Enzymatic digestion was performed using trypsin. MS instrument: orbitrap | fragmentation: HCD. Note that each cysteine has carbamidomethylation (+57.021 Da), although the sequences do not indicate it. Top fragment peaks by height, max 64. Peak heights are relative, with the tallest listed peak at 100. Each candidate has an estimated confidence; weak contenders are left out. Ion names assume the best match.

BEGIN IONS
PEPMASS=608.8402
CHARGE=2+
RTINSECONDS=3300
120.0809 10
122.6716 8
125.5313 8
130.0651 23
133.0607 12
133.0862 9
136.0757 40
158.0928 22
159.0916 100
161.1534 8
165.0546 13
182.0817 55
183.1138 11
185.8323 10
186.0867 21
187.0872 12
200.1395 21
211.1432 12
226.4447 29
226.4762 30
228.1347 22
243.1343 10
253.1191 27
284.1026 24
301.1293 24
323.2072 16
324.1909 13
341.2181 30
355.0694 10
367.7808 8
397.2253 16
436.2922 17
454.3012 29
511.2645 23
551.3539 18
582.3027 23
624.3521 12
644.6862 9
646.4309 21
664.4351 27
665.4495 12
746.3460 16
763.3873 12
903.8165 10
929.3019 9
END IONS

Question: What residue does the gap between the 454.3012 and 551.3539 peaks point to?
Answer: Taking the difference yields 97.0527, in agreement with proline (P), residue mass 97.0528.

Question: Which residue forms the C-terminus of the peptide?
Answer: Tyrosine, i.e. Y.

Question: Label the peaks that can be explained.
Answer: y1 (182.08); y2 (253.12); y6 (763.39); b2 (228.13); b3 (341.22); b4 (454.30); b5 (551.35); b6 (664.44); y6-NH3 (746.35); b3-H2O (323.21); b3-NH3 (324.19); b4-H2O (436.29); b6-H2O (646.43); a2 (200.14); int. NA-CO (158.09); int. NA (186.09); int. LP (211.14); int. WN (301.13); int. PLW (397.23); int. PLWN (511.26); int. PLWNA (582.30); imm. Y (136.08); imm. W (159.09)

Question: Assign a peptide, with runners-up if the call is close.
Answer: QVLLPLWNAY
Confidence: 99%
Could also be: none

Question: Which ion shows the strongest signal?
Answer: That's imm. W at m/z 159.0916, in other words the immonium ion of tryptophan.